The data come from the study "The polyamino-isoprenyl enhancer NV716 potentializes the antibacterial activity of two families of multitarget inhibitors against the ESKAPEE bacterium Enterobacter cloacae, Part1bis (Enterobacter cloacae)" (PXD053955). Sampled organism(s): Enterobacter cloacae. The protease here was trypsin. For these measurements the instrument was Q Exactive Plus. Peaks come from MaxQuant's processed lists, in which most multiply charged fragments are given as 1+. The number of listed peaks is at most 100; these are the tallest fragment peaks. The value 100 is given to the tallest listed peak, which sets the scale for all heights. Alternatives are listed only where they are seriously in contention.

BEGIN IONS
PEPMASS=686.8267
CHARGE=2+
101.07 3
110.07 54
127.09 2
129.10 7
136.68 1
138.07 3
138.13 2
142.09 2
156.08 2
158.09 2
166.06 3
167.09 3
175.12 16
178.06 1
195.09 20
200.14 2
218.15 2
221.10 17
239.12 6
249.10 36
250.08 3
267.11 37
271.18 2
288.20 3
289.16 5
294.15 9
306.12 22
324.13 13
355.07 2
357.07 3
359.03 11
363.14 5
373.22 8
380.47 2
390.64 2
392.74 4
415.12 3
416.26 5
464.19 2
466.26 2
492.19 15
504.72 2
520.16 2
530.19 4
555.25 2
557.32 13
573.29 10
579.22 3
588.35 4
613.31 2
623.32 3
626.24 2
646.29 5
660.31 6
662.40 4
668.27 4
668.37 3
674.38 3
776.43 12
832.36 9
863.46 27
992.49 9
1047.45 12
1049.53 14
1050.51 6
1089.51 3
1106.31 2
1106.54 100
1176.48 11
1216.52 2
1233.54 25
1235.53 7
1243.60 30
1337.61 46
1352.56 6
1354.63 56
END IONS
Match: EHGGESSTTAQIR - near certain, 99%
PTMs: none | Molecular formula: C54H89N19O23 | Monoisotopic mass: 1371.6379 Da | Precursor mass error: +0.7 ppm | Intensity explained: 56% | Order taken from the database: S7-T8, T9-A10
Annotation:
m/z 175.12: y1
m/z 288.20: y2
m/z 416.26: y3
m/z 588.35: y5
m/z 776.43: y7
m/z 863.46: y8
m/z 992.49: y9
m/z 1049.53: y10
m/z 1106.54: y11
m/z 1243.60: y12
m/z 267.11: b2
m/z 324.13: b3
m/z 158.09: y1-NH3
m/z 271.18: y2-NH3
m/z 1089.51: y11-NH3
m/z 613.31: y12-H2O(2+)
m/z 249.10: b2-H2O
m/z 306.12: b3-H2O
m/z 363.14: b4-H2O
m/z 492.19: b5-H2O
m/z 579.22: b6-H2O
m/z 239.12: a2
m/z 167.09: int. HG-CO
m/z 195.09: int. HG
m/z 101.07: imm. Q
m/z 110.07: imm. H